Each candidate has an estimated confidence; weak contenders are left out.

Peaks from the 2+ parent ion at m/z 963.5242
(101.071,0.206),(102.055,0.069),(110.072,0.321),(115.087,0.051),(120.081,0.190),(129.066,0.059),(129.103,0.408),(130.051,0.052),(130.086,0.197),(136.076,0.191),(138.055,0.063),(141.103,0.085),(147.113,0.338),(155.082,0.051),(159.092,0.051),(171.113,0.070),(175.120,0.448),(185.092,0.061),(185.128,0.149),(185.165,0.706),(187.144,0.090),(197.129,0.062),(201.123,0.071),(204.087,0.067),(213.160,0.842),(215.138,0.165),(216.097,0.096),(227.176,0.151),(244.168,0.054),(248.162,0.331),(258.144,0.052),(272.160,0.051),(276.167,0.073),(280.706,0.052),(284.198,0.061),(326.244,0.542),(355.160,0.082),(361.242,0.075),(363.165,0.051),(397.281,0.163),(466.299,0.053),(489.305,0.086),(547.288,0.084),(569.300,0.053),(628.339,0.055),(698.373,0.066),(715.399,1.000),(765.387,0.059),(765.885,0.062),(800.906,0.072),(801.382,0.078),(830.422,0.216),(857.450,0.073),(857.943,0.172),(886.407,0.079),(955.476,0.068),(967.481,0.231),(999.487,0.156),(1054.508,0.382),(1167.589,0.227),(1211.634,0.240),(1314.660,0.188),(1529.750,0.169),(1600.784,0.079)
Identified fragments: {"101.071": "imm. Q", "102.055": "imm. E", "110.072": "imm. H", "120.081": "imm. F", "129.103": "y1-H2O", "130.086": "y1-NH3", "147.113": "y1", "185.128": "LA internal", "185.165": "a2", "187.144": "LT-CO internal", "197.129": "LT-H2O internal", "201.123": "LS internal", "213.160": "b2", "215.138": "LT internal", "216.097": "SQ internal", "227.176": "IL internal", "248.162": "y2", "272.160": "LAS internal", "326.244": "b3", "355.160": "PEQ internal", "361.242": "y3", "363.165": "SQF internal", "397.281": "b4", "466.299": "b5-H2O", "489.305": "y4", "698.373": "y6-NH3", "715.399": "y6", "765.387": "y13 2+", "765.885": "y13 2+ isotope", "800.906": "y14 2+", "830.422": "y7", "857.450": "y15 2+", "967.481": "y8", "1054.508": "y9", "1167.589": "y10", "1211.634": "b11", "1314.660": "y11", "1529.750": "y13", "1600.784": "y14"}
Peptide call: VILASQFLSHDPEQLTK [99%]
Modified residues: none; Monoisotopic mass: 1925.0258 Da; Intensity explained: 79%; Protein match: Acyl-coenzyme A synthetase ACSM2B, mitochondrial (ACSM2B, Q68CK6); Residues: 509-525; Measured neutral mass: 1925.034 Da

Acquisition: The material is from Homo sapiens. Precursor fragmentation: HCD.